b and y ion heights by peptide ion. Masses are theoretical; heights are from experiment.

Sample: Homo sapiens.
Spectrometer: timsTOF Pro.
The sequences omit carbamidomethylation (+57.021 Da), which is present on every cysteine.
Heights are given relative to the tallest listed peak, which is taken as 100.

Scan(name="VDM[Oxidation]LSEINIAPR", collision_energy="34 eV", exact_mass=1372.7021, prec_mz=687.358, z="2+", peakList={
    272.172: (34, "y2+"),
    343.209: (31, "y3+"),
    362.138: (36, "b3+"),
    456.293: (38, "y4+"),
    562.254: (27, "b5+"),
    570.336: (61, "y5+"),
    683.420: (20, "y6+"),
    691.297: (21, "b6+"),
    804.381: (18, "b7+"),
    812.462: (100, "y7+"),
    899.495: (33, "y8+"),
    1012.579: (34, "y9+"),
    1031.508: (18, "b9+"),
    1159.614: (31, "y10+")
})

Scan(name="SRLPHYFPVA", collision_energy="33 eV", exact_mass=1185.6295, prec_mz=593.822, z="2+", peakList={
    244.140: (60, "b2+"),
    286.176: (81, "y3+"),
    357.224: (27, "b3+"),
    433.245: (35, "y4+"),
    454.277: (41, "b4+"),
    591.336: (100, "b5+"),
    596.308: (23, "y5+"),
    754.399: (60, "b6+"),
    830.420: (47, "y7+"),
    901.468: (36, "b7+"),
    943.504: (6, "y8+")
})

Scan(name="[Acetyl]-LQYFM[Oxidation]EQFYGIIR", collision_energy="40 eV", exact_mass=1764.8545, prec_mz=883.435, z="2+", peakList={
    284.160: (100, "b2+"),
    288.203: (73, "y2+"),
    401.287: (40, "y3+"),
    447.224: (75, "b3+"),
    458.309: (77, "y4+"),
    594.292: (39, "b4+"),
    621.372: (84, "y5+"),
    768.440: (9, "y6+"),
    896.499: (65, "y7+"),
    998.429: (21, "b7+"),
    1025.542: (46, "y8+"),
    1145.497: (32, "b8+"),
    1172.577: (37, "y9+"),
    1319.645: (47, "y10+")
})

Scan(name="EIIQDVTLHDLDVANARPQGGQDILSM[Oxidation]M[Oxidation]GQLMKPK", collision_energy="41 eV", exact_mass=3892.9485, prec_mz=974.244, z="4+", peakList={
    243.134: (58, "b2+"),
    244.166: (37, "y2+"),
    372.261: (31, "y3+"),
    484.277: (50, "b4+"),
    503.301: (18, "y4+"),
    548.272: (100, "y9++"),
    591.788: (72, "y10++"),
    599.304: (53, "b5+"),
    648.330: (53, "y11++"),
    696.854: (42, "b12++"),
    698.372: (72, "b6+"),
    799.420: (25, "b7+"),
    801.465: (64, "y7+"),
    838.928: (62, "b15++"),
    948.501: (7, "y8+"),
    952.497: (53, "b17++"),
    1095.536: (26, "y9+"),
    1164.589: (26, "b10+"),
    1182.568: (25, "y10+"),
    1186.104: (40, "b22++"),
    1243.617: (44, "b23++"),
    1251.635: (57, "y23++"),
    1300.159: (9, "b24++"),
    1392.701: (48, "b12+"),
    1548.275: (23, "y28++")
})

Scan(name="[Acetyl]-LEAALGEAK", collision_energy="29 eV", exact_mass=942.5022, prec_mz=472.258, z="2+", peakList={
    218.150: (33, "y2+"),
    285.145: (44, "b2+"),
    347.193: (35, "y3+"),
    356.182: (37, "b3+"),
    404.214: (30, "y4+"),
    427.219: (41, "b4+"),
    517.298: (41, "y5+"),
    540.303: (31, "b5+"),
    588.335: (46, "y6+"),
    597.324: (42, "b6+"),
    659.372: (100, "y7+"),
    788.415: (45, "y8+")
})

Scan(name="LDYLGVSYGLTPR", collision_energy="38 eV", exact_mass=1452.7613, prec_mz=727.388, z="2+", peakList={
    229.118: (36, "b2+"),
    272.172: (34, "y2+"),
    373.219: (15, "y3+"),
    392.182: (88, "b3+"),
    486.303: (21, "y4+"),
    505.266: (5, "b4+"),
    543.325: (57, "y5+"),
    562.287: (19, "b5+"),
    661.356: (4, "b6+"),
    706.388: (24, "y6+"),
    748.388: (15, "b7+"),
    793.420: (100, "y7+"),
    892.489: (32, "y8+"),
    949.510: (79, "y9+"),
    1062.594: (23, "y10+"),
    1081.556: (26, "b10+"),
    1340.684: (8, "y12+")
})

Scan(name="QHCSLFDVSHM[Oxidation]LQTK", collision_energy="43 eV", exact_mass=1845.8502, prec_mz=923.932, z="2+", peakList={
    248.160: (35, "y2+"),
    266.125: (42, "b2+"),
    376.219: (43, "y3+"),
    426.155: (70, "b3+"),
    489.303: (64, "y4+"),
    513.187: (10, "b4+"),
    626.271: (52, "b5+"),
    636.339: (66, "y5+"),
    773.340: (100, "b6+"),
    773.397: (11, "y6+"),
    860.429: (26, "y7+"),
    888.367: (46, "b7+"),
    959.498: (10, "y8+"),
    987.435: (22, "b8+"),
    1074.525: (46, "y9+"),
    1211.526: (37, "b10+"),
    1221.593: (9, "y10+"),
    1334.677: (58, "y11+"),
    1581.740: (10, "y13+")
})

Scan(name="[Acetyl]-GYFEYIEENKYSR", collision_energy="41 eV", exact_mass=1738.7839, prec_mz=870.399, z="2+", peakList={
    262.151: (26, "y2+"),
    263.103: (17, "b2+"),
    410.171: (100, "b3+"),
    425.214: (31, "y3+"),
    539.214: (78, "b4+"),
    553.309: (27, "y4+"),
    667.352: (46, "y5+"),
    702.277: (45, "b5+"),
    796.395: (24, "y6+"),
    815.361: (17, "b6+"),
    925.437: (42, "y7+"),
    1038.521: (74, "y8+"),
    1201.585: (21, "y9+"),
    1315.584: (5, "b10+"),
    1330.627: (5, "y10+"),
    1565.679: (21, "b12+")
})